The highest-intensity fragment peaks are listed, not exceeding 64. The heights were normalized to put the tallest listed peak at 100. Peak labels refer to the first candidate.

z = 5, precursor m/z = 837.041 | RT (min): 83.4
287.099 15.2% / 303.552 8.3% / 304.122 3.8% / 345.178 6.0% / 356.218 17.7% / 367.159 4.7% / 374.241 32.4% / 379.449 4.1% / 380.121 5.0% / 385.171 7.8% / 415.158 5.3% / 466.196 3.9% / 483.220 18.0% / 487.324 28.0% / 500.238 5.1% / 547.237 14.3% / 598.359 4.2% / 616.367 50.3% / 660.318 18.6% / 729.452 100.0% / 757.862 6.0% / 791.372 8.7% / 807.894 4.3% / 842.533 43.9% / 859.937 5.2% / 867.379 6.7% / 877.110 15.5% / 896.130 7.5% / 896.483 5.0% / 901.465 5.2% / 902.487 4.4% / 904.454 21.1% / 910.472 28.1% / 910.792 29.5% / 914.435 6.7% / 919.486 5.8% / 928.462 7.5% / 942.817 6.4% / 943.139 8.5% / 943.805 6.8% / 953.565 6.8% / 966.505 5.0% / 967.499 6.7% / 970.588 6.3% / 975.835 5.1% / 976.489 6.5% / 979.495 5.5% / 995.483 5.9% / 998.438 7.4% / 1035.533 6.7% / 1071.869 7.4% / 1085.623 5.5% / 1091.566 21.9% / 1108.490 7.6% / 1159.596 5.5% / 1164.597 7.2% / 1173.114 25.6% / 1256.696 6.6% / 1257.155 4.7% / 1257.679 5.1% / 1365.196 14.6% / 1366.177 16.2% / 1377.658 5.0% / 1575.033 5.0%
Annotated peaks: 374.241 -> y3 | 487.324 -> y4 | 616.367 -> y5 | 729.452 -> y6 | 842.533 -> y7 | 970.588 -> y8 | 1085.623 -> y9 | 1256.696 -> y11 | 345.178 -> b3 | 547.237 -> b5 | 660.318 -> b6 | 791.372 -> b7 | 1108.490 -> b10 | 1377.658 -> b13 | 757.862 -> b14++ | 914.435 -> b17++ | 1091.566 -> b20++ | 1173.114 -> b21++ | 1257.155 -> b23++ | 1365.196 -> b25++ | 910.472 -> b25+++ | 942.817 -> b26+++ | 975.835 -> b27+++ | 598.359 -> y5-H2O | 356.218 -> y6-H2O++ | 953.565 -> y8-NH3 | 1164.597 -> b21-NH3++ | 287.099 -> internal-GND | 385.171 -> internal-PADT | 415.158 -> internal-GNDQ | 483.220 -> internal-PVGND
Possible identities:
- SKESDIMTTN[+0.9840]GVIHVVDKLLYPADTPVGNDQLLEILNK (95%)
Chemical formula: C184H302N46O62S | Matched intensity: 68% | Cleavages seen: 21 of 37 | Source protein: Periostin (POSTN, Q15063) | Location: 609-646 | Stretches of unproven order: S1-E3, S4-D5, T8-N10, G11-I13, V15-D17, K18-L20, P22-A23, D24-T25, G28-N29, L36-K38

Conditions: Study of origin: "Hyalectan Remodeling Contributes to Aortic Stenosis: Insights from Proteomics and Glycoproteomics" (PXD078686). The origin of the sample is Homo sapiens. Experimental condition: material: aortic valve leaflet; extract: 4 M guanidine hydrochloride extract (core matrisome), deglycosylated. The digestion used trypsin. Mass spectrometer: Q Exactive HF. Fragmentation method: HCD.